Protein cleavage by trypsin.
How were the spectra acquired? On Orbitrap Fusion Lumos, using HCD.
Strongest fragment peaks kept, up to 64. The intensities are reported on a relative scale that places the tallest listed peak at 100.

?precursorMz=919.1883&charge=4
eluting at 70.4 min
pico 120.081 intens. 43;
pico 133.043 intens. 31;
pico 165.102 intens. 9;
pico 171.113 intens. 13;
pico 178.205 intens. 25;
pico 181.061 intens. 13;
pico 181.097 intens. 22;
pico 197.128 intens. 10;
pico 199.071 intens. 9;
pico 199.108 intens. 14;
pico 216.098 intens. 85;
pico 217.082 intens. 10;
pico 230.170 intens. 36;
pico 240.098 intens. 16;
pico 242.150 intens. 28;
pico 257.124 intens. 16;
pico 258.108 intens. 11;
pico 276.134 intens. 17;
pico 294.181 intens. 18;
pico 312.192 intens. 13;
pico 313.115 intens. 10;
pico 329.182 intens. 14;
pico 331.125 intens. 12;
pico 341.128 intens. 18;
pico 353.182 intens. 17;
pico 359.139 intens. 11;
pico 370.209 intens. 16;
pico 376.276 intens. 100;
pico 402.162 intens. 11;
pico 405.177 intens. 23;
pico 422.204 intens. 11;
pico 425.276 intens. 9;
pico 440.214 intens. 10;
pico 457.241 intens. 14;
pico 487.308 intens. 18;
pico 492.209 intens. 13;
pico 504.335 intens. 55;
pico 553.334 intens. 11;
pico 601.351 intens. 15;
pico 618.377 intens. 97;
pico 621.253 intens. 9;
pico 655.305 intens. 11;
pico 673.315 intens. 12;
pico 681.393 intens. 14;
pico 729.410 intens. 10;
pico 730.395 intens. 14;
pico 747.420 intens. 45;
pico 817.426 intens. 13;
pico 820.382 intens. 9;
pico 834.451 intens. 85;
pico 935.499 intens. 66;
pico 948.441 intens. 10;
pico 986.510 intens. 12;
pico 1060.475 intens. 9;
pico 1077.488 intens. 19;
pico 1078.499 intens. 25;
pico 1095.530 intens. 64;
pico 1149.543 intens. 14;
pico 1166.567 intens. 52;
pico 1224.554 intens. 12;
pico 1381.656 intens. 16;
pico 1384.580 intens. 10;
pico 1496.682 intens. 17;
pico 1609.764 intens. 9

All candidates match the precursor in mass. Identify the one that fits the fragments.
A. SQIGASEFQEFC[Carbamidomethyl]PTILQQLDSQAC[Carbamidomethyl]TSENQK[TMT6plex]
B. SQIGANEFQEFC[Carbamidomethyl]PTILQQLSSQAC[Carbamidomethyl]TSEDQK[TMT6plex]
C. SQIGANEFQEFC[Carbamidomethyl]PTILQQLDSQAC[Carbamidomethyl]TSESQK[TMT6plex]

Choice A (SQIGASEFQEFC[Carbamidomethyl]PTILQQLDSQAC[Carbamidomethyl]TSENQK[TMT6plex]). Compare the matched b and y ions: 20 for A, 5 for B and 5 for C.

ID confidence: 0.99
Ion assignments: y1 = 376.276, y2 = 504.335, y3 = 618.377, y4 = 747.420, y5 = 834.451, y6 = 935.499, y7 = 1095.530, y8 = 1166.567, y10 = 1381.656, y11 = 1496.682, y12 = 1609.764, b2 = 216.098, b3 = 329.182, b5 = 457.241, b7 = 673.315, b8 = 820.382, b9 = 948.441, b10 = 1077.488, b11 = 1224.554, b12 = 1384.580, y2-NH3 = 487.308, y3-NH3 = 601.351, y4-H2O = 729.410, y4-NH3 = 730.395, y5-NH3 = 817.426, y7-NH3 = 1078.499, y8-NH3 = 1149.543, b2-NH3 = 199.071, b5-NH3 = 440.214, b7-H2O = 655.305, internal IG = 171.113, internal PT-H2O = 181.097, internal PT = 199.108, internal SE = 217.082, internal QE-H2O = 240.098, internal QI = 242.150, internal QQ = 257.124, internal QE = 258.108, internal FQ = 276.134, internal PTI-H2O = 294.181, internal PTI = 312.192, internal DSQ-H2O = 313.115, internal DSQ = 331.125, internal C[Carbamidomethyl]PT-H2O = 341.128, internal C[Carbamidomethyl]PT = 359.139, internal LQQ = 370.209, internal DSQA = 402.162, internal EFQ = 405.177, internal PTIL = 425.276, internal SEFQ = 492.209, internal PTILQ = 553.334, internal PTILQQ = 681.393, imm F = 120.081, imm C(cam) = 133.043, tag ion = 230.170